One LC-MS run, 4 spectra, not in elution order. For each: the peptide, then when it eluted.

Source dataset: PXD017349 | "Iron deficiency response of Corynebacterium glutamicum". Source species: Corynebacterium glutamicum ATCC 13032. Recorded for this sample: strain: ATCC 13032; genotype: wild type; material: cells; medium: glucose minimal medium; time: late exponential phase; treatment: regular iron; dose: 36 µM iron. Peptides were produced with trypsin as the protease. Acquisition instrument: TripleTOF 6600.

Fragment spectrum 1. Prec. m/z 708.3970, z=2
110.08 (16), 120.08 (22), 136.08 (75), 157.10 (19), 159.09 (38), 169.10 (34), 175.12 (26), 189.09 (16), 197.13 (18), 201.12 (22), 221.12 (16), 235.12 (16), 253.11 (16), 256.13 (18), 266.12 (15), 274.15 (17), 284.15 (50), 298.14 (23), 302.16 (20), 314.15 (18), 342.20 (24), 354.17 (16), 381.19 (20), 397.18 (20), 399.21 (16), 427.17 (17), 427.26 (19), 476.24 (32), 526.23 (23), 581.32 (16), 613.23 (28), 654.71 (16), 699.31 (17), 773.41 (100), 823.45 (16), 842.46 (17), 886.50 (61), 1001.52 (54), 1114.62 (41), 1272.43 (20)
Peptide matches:
1. TSILDLPAETTVR (probable)
What each peak is: 175.12 -> y1 | 773.41 -> y7 | 886.50 -> y8 | 1001.52 -> y9 | 1114.62 -> y10 | 189.09 -> b2 | 342.20 -> internal ILD
RT: 69.3 min

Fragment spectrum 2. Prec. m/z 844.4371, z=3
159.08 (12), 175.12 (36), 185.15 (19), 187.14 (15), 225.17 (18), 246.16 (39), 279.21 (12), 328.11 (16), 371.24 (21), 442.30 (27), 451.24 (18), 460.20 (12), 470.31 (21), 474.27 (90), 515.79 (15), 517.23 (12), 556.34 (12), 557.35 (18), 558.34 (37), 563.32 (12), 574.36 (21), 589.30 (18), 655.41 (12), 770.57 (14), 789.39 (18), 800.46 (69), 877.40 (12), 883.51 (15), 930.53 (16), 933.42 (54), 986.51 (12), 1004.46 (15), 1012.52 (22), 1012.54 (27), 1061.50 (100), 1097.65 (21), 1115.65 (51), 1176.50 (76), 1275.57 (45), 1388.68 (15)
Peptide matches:
1. RITVSKDETIIVDGAGSAEDVEAR (confident)
What each peak is: 175.12 -> y1 | 246.16 -> y2 | 474.27 -> y4 | 589.30 -> y5 | 789.39 -> y7 | 933.42 -> y9 | 1004.46 -> y10 | 1061.50 -> y11 | 1176.50 -> y12 | 1275.57 -> y13 | 1388.68 -> y14 | 371.24 -> b3 | 470.31 -> b4 | 557.35 -> b5 | 800.46 -> b7 | 515.79 -> b9^2 | 1012.54 -> b9-H2O | 563.32 -> b10-H2O^2
RT: 51.5 min

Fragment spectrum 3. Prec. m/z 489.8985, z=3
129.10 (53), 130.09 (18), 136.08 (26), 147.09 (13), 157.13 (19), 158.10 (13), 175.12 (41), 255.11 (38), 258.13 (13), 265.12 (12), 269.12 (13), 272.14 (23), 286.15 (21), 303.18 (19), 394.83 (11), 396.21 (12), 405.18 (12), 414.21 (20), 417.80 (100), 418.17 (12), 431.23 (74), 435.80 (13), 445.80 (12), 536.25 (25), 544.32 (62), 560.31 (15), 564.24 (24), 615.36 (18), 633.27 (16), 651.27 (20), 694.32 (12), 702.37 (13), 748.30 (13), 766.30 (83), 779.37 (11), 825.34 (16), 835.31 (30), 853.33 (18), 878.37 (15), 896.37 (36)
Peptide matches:
1. DRYESDSALQQR (confident)
What each peak is: 175.12 -> y1 | 303.18 -> y2 | 431.23 -> y3 | 544.32 -> y4 | 615.36 -> y5 | 272.14 -> b2 | 564.24 -> b4 | 651.27 -> b5 | 766.30 -> b6 | 853.33 -> b7 | 286.15 -> y2-NH3 | 414.21 -> y3-NH3 | 255.11 -> b2-NH3 | 418.17 -> b3-NH3 | 633.27 -> b5-H2O | 748.30 -> b6-H2O | 835.31 -> b7-H2O | 536.25 -> a4 | 825.34 -> a7 | 136.08 -> imm. Y
RT: 16.7 min

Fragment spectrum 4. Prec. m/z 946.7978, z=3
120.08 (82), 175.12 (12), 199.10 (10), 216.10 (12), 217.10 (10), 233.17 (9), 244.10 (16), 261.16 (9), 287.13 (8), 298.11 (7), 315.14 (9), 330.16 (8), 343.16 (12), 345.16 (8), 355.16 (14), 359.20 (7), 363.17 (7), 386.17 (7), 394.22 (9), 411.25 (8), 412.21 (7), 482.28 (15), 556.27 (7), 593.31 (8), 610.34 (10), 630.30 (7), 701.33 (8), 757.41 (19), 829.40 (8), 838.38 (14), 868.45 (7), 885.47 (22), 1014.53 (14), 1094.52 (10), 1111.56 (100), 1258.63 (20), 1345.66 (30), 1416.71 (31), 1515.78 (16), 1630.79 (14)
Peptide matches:
1. FSQAANEVFLTDVASFPEQFQAHVR (confident)
What each peak is: 175.12 -> y1 | 411.25 -> y3 | 482.28 -> y4 | 610.34 -> y5 | 757.41 -> y6 | 885.47 -> y7 | 1014.53 -> y8 | 1111.56 -> y9 | 1258.63 -> y10 | 1345.66 -> y11 | 1416.71 -> y12 | 1515.78 -> y13 | 1630.79 -> y14 | 363.17 -> b3 | 394.22 -> y3-NH3 | 593.31 -> y5-NH3 | 868.45 -> y7-NH3 | 1094.52 -> y9-NH3 | 217.10 -> b2-H2O | 345.16 -> b3-H2O | 829.40 -> b8-H2O | 261.16 -> internal FL | 287.13 -> internal SQA | 343.16 -> internal NEV | 355.16 -> internal PEQ | 120.08 -> imm. F
RT: 86.1 min